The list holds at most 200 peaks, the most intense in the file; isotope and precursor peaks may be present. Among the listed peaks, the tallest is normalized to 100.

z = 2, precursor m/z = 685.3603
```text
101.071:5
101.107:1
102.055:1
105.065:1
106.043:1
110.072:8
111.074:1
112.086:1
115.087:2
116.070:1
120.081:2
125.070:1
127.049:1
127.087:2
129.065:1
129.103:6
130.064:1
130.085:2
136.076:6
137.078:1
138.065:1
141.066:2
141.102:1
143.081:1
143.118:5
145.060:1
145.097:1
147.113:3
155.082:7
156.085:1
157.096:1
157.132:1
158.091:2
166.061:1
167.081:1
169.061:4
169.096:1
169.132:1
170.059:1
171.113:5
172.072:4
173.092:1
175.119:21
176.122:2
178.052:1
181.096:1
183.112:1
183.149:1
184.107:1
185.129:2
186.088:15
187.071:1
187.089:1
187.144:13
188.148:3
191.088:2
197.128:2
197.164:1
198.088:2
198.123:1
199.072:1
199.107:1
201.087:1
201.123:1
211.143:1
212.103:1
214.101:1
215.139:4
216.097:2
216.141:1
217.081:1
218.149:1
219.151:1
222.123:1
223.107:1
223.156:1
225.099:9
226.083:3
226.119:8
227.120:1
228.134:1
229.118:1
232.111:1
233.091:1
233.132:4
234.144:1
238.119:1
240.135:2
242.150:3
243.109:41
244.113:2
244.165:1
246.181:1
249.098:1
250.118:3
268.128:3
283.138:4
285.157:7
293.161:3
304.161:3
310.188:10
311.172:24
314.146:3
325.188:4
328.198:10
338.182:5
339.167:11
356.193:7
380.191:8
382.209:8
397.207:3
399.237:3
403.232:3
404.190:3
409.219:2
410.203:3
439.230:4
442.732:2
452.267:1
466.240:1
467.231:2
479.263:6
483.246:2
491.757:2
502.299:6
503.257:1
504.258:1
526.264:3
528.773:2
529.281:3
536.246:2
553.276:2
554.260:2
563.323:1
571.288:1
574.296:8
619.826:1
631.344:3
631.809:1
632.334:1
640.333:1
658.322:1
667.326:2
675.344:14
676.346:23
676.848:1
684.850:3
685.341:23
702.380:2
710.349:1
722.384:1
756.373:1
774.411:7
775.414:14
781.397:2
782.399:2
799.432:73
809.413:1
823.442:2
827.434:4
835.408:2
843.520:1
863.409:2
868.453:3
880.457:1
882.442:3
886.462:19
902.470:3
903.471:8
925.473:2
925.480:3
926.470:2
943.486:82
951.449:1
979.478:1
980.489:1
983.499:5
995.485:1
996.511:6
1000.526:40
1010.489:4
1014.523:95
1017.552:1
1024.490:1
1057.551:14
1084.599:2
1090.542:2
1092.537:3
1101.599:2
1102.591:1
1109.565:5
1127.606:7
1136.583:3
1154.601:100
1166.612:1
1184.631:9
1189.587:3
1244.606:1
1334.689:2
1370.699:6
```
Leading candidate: ANGLAGSPAEVVER
ID confidence: 0.99
Molecular formula: C57H96N18O21
Precursor error: +4.6 ppm
Matched intensity: 50%
Bonds covered: 12 of 13
Protein: Pyrimidine monooxygenase RutA (rutA, A0ABY3YWV0)
Annotated peaks:
175.119 y1
304.161 y2
403.232 y3
502.299 y4
631.344 y5
702.380 y6
799.432 y7
886.462 y8
943.486 y9
1014.523 y10
1127.606 y11
1184.631 y12
186.088 b2
243.109 b3
356.193 b4
571.288 b7
782.399 y7-NH3
868.453 y8-H2O
925.473 y9-H2O
996.511 y10-H2O
1166.612 y12-H2O
169.061 b2-NH3
225.099 b3-H2O
226.083 b3-NH3
338.182 b4-H2O
339.167 b4-NH3
409.219 b5-H2O
410.203 b5-NH3
466.240 b6-H2O
553.276 b7-H2O
554.260 b7-NH3
158.091 a2
328.198 a4
676.346 parent-H2O++
101.071 internal-AG-CO
127.049 internal-GS-H2O
129.065 internal-AG
141.102 internal-PA-CO
143.118 internal-GL-CO
145.060 internal-GS
157.132 internal-LA-CO
169.096 internal-PA
171.113 internal-GL
172.072 internal-NG
173.092 internal-AE-CO
185.129 internal-LA
198.088 internal-AGS-H2O
201.087 internal-AE
201.123 internal-EV-CO
216.097 internal-AGS
229.118 internal-EV
242.150 internal-GLA
285.157 internal-NGL
397.207 internal-PAEV
102.055 imm. E
112.086 imm. R-NH3
176.122 y1 13C
187.089 b2 13C
244.113 b3 13C
676.848 parent-H2O++ 13C
926.470 y9-H2O 13C

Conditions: organism=Streptomyces rimosus subsp. rimosus. Conditions of this sample: material: cells. Digestion: trypsin. The mass spectrometer was Q Exactive HF. The software merged each recognised isotope cluster into one peak at charge 1.